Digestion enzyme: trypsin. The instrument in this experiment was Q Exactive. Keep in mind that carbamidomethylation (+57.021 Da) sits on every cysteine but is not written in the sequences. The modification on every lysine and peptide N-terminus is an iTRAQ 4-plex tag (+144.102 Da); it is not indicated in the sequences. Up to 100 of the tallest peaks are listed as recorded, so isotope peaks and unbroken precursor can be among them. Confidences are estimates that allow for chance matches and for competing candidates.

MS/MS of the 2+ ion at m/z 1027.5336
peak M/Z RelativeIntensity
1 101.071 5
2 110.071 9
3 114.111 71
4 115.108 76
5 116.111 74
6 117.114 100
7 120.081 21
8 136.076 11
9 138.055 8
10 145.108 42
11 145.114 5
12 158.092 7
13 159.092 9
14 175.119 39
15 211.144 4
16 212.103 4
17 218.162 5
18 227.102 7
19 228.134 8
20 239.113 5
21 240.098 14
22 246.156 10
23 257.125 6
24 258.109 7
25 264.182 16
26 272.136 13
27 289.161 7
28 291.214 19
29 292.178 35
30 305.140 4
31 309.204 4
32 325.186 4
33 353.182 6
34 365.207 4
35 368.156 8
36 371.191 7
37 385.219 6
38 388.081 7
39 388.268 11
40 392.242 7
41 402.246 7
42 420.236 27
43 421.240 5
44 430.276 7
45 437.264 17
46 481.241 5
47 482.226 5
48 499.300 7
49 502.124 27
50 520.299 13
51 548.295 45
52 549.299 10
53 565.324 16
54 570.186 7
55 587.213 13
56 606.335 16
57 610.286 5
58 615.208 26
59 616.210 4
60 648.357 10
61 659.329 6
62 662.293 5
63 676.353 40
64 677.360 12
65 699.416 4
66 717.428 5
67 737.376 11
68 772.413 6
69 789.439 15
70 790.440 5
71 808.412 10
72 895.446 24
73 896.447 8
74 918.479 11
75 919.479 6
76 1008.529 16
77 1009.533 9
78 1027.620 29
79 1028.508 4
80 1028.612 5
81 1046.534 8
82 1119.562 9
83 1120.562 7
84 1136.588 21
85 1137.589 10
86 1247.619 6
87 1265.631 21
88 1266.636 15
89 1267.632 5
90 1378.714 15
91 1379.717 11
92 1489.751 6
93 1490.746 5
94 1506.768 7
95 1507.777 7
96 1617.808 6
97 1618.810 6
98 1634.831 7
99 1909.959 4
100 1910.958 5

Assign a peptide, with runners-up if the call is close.
FQQQLEQLSAMGFLNR
Match confidence: confident

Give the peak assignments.
117.114 -> tag reporter; 115.108 -> tag reporter; 116.111 -> tag reporter; 114.111 -> tag reporter; 548.295 -> b3; 145.108 -> cleaved tag; 676.353 -> b4; 175.119 -> y1; 292.178 -> b1; 420.236 -> b2; 895.446 -> y8; 1136.588 -> y10; 1265.631 -> y11; 120.081 -> immonium F; 606.335 -> y5; 1008.529 -> y9; 264.182 -> a1; 1266.636 -> y11 13C; 789.439 -> b5; 1378.714 -> y12; 240.098 -> internal-EQ-H2O; 520.299 -> a3; 272.136 -> y2-NH3; 677.360 -> b4 13C; 918.479 -> b6; 737.376 -> y6; 1379.717 -> y12 13C; 808.412 -> y7; 1137.589 -> y10 13C; 549.299 -> b3 13C; 648.357 -> a4; 1009.533 -> y9 13C; 1119.562 -> y10-NH3; 896.447 -> y8 13C; 1046.534 -> b7; 228.134 -> internal-LN; 402.246 -> y3; 371.191 -> internal-QLE; 289.161 -> y2; 1506.768 -> y13; 258.109 -> internal-EQ; 1634.831 -> y14; 1507.777 -> y13 13C; 158.092 -> y1-NH3; 1120.562 -> y10-NH3 13C; 392.242 -> a2; 1247.619 -> y11-H2O; 659.329 -> b4-NH3; 353.182 -> internal-QLE-H2O; 1489.751 -> y13-NH3; 1617.808 -> y14-NH3; 385.219 -> y3-NH3; 257.125 -> internal-QQ; 772.413 -> b5-NH3; 919.479 -> b6 13C; 1618.810 -> y14-NH3 13C; 421.240 -> b2 13C; 1267.632 -> y11 13C2; 790.440 -> b5 13C; 1490.746 -> y13-NH3 13C; 101.071 -> immonium Q

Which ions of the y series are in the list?
y1, y2, y3, y5, y6, y7, y8, y9, y10, y11, y12, y13 and y14.

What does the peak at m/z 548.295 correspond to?
The peak at m/z 548.295 is the ion b3, which here means the first 3 residues (FQQ), charge 1+.

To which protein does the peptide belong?
Ubiquilin-1 (Ubqln1, Q8R317), residues 540 to 555.

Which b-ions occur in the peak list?
b1, b2, b3, b4, b5, b6 and b7.